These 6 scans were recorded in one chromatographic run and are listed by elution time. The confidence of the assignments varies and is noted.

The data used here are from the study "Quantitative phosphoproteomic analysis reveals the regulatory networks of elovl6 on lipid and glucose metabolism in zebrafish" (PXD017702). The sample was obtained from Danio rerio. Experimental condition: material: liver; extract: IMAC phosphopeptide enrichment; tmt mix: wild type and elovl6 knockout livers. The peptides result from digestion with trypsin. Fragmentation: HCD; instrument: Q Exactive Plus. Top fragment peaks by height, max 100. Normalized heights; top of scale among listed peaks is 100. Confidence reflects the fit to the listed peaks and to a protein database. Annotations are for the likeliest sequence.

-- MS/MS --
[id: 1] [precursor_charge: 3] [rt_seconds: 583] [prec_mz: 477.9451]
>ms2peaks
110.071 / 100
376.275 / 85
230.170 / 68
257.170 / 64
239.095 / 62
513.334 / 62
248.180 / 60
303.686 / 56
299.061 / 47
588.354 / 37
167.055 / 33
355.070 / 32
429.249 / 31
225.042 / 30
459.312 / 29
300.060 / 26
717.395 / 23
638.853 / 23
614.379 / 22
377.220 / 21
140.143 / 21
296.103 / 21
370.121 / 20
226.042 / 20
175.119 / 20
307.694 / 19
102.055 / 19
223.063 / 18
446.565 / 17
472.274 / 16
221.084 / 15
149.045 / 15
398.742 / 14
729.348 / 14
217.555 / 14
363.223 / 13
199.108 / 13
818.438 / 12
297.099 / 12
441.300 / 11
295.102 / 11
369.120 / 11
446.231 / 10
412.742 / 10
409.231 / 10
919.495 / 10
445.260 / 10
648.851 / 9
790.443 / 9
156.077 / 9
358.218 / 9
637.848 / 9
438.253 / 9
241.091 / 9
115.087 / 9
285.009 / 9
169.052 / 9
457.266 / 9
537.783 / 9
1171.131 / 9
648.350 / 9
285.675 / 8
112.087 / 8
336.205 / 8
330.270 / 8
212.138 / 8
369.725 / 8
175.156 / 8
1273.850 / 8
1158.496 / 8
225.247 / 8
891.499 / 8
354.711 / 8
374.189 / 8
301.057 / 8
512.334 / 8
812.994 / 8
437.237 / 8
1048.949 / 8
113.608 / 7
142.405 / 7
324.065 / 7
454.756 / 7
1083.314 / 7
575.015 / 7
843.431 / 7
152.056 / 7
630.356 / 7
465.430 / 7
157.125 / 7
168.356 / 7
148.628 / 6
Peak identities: 102.055 (imm. E), 110.071 (imm. H), 230.170 (whole tag), 257.170 (y2++), 285.675 (b3-H2O++), 307.694 (y3++), 330.270 (a1), 358.218 (y4++), 376.275 (y1), 441.300 (b2-H2O), 459.312 (b2), 513.334 (y2), 537.783 (y7++), 588.354 (b3), 614.379 (y3), 717.395 (b4), 790.443 (a5), 818.438 (b5), 891.499 (a6), 919.495 (b6)
Call: K[TMT6plex]TEETTHK[TMT6plex] (prob. 90%)
Modifications: a TMT 6/10/11-plex tag on K1 and a TMT 6/10/11-plex tag on K8
Chemical formula: C56[13C]8H108N14[15N]2O20

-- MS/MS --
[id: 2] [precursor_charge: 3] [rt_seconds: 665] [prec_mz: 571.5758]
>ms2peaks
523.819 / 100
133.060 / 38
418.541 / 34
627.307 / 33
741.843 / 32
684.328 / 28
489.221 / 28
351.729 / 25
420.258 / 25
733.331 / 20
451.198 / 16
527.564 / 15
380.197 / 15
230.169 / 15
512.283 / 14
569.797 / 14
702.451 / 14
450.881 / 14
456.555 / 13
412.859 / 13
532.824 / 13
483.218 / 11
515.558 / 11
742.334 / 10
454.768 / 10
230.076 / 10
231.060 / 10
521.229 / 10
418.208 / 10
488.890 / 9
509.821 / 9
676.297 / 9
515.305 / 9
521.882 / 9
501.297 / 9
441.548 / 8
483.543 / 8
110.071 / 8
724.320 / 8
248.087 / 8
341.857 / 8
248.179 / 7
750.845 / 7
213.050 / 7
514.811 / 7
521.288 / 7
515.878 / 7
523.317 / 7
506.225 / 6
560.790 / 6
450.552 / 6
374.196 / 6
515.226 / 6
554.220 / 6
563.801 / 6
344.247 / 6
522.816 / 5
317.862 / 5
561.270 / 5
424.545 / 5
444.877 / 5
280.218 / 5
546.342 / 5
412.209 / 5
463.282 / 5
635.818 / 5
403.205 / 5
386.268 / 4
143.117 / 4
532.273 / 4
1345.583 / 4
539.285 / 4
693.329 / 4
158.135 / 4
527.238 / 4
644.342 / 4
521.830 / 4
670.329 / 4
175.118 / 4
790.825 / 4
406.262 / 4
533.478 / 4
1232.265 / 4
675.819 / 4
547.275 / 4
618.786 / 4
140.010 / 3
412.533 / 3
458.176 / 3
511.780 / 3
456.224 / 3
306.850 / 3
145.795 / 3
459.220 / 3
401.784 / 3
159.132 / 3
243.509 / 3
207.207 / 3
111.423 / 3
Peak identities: 110.071 (imm. H), 133.060 (y1), 230.076 (y2-H2O), 230.169 (whole tag), 231.060 (y2-NH3), 248.087 (y2), 351.729 (b2++), 420.258 (b3++), 454.768 (b4-H3PO4++), 512.283 (b5-H3PO4++), 561.270 (b5++), 569.797 (b6-H3PO4++), 618.786 (b6++), 627.307 (b7-H3PO4++), 676.297 (b7++), 684.328 (b8-H3PO4++), 702.451 (b2), 724.320 (b8-H2O++), 741.843 (b9-H3PO4++), 790.825 (b9++)
Call: [TMT6plex]-K[TMT6plex]DHS[Phospho]DDDNDN (prob. 99%)
Modifications: a TMT 6/10/11-plex tag on the N-terminus, a TMT 6/10/11-plex tag on K1 and phosphorylation on S4
Chemical formula: C59[13C]8H104N17[15N]2O31P

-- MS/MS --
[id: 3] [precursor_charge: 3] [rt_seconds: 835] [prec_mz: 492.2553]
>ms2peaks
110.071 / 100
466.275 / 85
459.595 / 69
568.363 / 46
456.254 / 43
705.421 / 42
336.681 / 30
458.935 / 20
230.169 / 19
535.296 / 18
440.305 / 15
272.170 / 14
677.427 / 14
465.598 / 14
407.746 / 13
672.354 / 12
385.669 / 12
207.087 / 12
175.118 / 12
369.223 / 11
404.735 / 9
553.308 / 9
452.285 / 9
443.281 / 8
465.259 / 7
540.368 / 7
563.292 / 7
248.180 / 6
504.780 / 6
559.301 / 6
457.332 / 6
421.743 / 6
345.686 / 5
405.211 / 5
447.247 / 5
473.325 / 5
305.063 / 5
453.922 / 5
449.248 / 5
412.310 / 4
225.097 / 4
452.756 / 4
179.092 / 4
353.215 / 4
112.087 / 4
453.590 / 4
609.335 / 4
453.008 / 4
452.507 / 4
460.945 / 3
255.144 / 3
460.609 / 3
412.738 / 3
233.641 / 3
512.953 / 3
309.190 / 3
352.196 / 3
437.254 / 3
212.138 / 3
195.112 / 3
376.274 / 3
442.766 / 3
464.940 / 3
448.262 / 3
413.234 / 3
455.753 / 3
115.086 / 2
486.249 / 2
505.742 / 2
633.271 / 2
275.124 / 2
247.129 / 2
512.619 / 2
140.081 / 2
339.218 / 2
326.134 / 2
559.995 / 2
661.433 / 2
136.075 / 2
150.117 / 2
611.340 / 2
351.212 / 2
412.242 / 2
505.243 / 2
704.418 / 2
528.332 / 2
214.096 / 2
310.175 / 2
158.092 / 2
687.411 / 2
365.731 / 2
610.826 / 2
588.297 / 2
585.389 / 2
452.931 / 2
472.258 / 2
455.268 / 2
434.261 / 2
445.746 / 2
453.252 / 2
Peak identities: 110.071 (imm. H), 112.087 (imm. R-NH3), 158.092 (y1-NH3), 175.118 (y1), 195.112 (internal PP), 230.169 (whole tag), 233.641 (y4++), 247.129 (internal HH-CO), 255.144 (y2-NH3), 272.170 (y2), 275.124 (internal HH), 305.063 (internal HS[Phospho]), 336.681 (y6-H3PO4++), 351.212 (y3-H2O), 352.196 (y3-NH3), 353.215 (b4++), 369.223 (y3), 385.669 (y6++), 405.211 (y7-H3PO4++), 412.310 (a2), 412.738 (b5-H2O++), 413.234 (b5-NH3++), 421.743 (b5++), 440.305 (b2), 448.262 (y4-H2O), 449.248 (y4-NH3), 456.254 (b6-H3PO4++), 459.595 (precursor-H3PO4+++), 466.275 (y4), 486.249 (precursor-H2O+++), 504.780 (b7-H3PO4++), 505.243 (b6++), 505.742 (b6++ isotope), 535.296 (y5-H3PO4), 540.368 (a3), 553.308 (b8-H3PO4++), 568.363 (b3), 633.271 (y5), 672.354 (y6-H3PO4), 677.427 (a4), 687.411 (b4-H2O), 705.421 (b4)
Call: [TMT6plex]-PLQHHS[Phospho]PPPR (prob. 99%)
Modifications: a TMT 6/10/11-plex tag on the N-terminus and phosphorylation on S6
Chemical formula: C60[13C]4H101N19[15N]O18P

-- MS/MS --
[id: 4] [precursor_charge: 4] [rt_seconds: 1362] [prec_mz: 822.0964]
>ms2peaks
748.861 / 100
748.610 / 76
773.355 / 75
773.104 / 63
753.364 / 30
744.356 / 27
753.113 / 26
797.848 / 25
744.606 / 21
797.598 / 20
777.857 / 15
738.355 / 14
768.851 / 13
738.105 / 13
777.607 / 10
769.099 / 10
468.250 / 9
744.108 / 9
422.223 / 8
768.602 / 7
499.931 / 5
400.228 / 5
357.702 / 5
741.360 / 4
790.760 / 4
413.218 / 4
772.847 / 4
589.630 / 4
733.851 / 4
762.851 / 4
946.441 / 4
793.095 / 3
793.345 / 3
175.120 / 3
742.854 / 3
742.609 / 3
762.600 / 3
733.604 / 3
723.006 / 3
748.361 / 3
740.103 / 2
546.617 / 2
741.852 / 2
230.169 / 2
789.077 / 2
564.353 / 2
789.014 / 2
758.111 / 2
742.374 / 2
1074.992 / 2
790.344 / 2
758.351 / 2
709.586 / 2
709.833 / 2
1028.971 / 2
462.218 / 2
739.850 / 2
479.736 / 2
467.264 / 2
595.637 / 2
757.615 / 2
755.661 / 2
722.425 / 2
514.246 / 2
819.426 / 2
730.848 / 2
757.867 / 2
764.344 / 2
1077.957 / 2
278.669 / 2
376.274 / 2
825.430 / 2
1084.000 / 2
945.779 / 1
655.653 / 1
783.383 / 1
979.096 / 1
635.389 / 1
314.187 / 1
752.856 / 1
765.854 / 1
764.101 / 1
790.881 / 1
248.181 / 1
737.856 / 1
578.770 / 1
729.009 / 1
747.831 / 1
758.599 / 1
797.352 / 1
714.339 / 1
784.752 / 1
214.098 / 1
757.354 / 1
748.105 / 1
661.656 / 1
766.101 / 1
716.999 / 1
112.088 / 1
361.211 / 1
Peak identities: 112.088 (imm. R-NH3), 175.120 (y1), 230.169 (whole tag), 278.669 (y4++), 314.187 (y5++), 357.702 (y6++), 361.211 (b1), 400.228 (y3), 413.218 (y7-H2O++), 422.223 (y7++), 468.250 (b6++), 479.736 (y8++), 499.931 (b11+++), 514.246 (y9-H3PO4++), 578.770 (y10-H3PO4++), 797.598 (precursor-H3PO4++++), 797.848 (precursor-H3PO4++++ isotope), 819.426 (b13-H3PO4++), 825.430 (y7-H2O)
Call: [TMT6plex]-MASPYRPPPRDAS[Phospho]ES[Phospho]ES[Phospho]DESARPQR (prob. 35%); or [TMT6plex]-MAS[Phospho]PYRPPPRDASES[Phospho]ES[Phospho]DESARPQR (prob. 20%); or [TMT6plex]-MAS[Phospho]PYRPPPRDAS[Phospho]ESES[Phospho]DESARPQR (prob. 10%); or [TMT6plex]-MAS[Phospho]PY[Phospho]RPPPRDASESES[Phospho]DESARPQR (prob. 5%); or something else (prob. 30%)
Same sequence; the site is what is uncertain.

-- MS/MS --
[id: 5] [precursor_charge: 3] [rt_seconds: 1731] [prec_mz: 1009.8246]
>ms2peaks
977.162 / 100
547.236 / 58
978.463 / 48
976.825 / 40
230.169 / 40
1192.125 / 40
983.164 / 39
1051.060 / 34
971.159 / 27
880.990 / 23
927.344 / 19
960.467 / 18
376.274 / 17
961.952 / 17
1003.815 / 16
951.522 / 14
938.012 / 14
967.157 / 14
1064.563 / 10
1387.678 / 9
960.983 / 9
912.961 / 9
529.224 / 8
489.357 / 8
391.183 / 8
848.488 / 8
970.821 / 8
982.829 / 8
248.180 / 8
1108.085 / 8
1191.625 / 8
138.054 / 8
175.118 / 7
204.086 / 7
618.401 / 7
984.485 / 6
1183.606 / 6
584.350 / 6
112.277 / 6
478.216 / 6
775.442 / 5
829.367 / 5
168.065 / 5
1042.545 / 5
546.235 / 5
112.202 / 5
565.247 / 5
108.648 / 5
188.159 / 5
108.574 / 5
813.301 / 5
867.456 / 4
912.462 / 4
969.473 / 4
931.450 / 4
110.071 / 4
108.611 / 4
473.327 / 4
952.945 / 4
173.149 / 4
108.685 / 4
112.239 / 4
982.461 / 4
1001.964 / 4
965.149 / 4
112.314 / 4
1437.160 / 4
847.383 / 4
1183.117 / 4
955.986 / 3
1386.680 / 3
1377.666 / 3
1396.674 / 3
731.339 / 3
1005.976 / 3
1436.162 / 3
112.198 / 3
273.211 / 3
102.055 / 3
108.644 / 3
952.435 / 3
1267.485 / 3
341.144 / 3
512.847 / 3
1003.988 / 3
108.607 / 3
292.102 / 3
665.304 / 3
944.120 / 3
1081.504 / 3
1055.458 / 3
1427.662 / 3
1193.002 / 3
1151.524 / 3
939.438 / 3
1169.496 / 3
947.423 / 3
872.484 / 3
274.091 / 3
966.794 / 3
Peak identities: 102.055 (imm. E), 230.169 (whole tag), 341.144 (internal PEN), 376.274 (y1), 489.357 (y2), 618.401 (y3), 775.442 (y9++), 829.367 (b6-H3PO4), 848.488 (y5), 872.484 (y11-NH3++), 880.990 (y11++), 927.344 (b6), 938.012 (y12++), 977.162 (precursor-H3PO4+++), 1003.815 (precursor-H2O+++), 1042.545 (y14-NH3++), 1051.060 (y14++), 1055.458 (b8-H3PO4), 1064.563 (y7), 1169.496 (b9-H3PO4), 1183.606 (y17-H2O++), 1267.485 (b9)
Call: [TMT6plex]-C[Carbamidomethyl]S[Phospho]SPAN[Deamidated]PENPNK[TMT6plex]QSETEELK[TMT6plex] (prob. 85%); or something else (prob. 15%)
Modifications: a TMT 6/10/11-plex tag on the N-terminus, carbamidomethylation on C1, phosphorylation on S2, deamidation on N6, a TMT 6/10/11-plex tag on K12 and a TMT 6/10/11-plex tag on K20
Chemical formula: C115[13C]12H207N29[15N]3O48PS

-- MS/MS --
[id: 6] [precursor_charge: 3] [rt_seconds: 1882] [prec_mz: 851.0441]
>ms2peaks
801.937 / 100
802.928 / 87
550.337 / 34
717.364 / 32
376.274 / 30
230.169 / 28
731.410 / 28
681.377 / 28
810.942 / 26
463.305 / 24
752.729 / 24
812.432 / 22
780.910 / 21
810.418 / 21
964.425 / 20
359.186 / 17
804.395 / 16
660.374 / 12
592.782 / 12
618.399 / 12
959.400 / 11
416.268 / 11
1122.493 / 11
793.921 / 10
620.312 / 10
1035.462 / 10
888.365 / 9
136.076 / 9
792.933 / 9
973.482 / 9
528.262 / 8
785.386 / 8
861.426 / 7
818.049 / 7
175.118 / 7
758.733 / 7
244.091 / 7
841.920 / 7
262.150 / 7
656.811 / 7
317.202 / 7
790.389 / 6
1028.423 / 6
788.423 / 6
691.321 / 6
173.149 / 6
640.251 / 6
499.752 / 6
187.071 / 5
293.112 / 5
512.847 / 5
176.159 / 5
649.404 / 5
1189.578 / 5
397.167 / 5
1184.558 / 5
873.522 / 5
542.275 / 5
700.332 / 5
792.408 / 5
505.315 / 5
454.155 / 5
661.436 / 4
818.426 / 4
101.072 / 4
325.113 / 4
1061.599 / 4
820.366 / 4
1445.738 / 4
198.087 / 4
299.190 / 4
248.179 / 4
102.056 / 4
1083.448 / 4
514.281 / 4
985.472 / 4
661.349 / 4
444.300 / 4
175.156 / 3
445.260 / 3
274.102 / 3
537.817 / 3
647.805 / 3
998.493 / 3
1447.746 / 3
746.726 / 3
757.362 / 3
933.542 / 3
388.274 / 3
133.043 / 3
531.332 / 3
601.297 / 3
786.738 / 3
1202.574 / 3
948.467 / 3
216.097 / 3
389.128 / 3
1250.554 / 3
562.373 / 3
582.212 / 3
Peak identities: 101.072 (imm. Q), 102.056 (imm. E), 133.043 (imm. C(cam)), 175.118 (y1), 230.169 (whole tag), 262.150 (y2), 359.186 (y6++), 444.300 (b2), 531.332 (b3), 620.312 (y5), 660.374 (b4), 700.332 (y6-NH3), 717.364 (y6), 731.410 (b5), 804.395 (y7), 818.049 (precursor-H3PO4+++), 964.425 (y8), 1035.462 (y9), 1122.493 (y10), 1202.574 (b10-H3PO4), 1250.554 (y11)
Call: [TMT6plex]-TLSEATS[Phospho]DGEQSAC[Carbamidomethyl]SPPNFSR with an M+1 precursor (prob. 70%); or [TMT6plex]-TLSEAT[Phospho]SDGEQSAC[Carbamidomethyl]SPPNFSR with an M+1 precursor (prob. 30%)
Same sequence; the site is what is uncertain.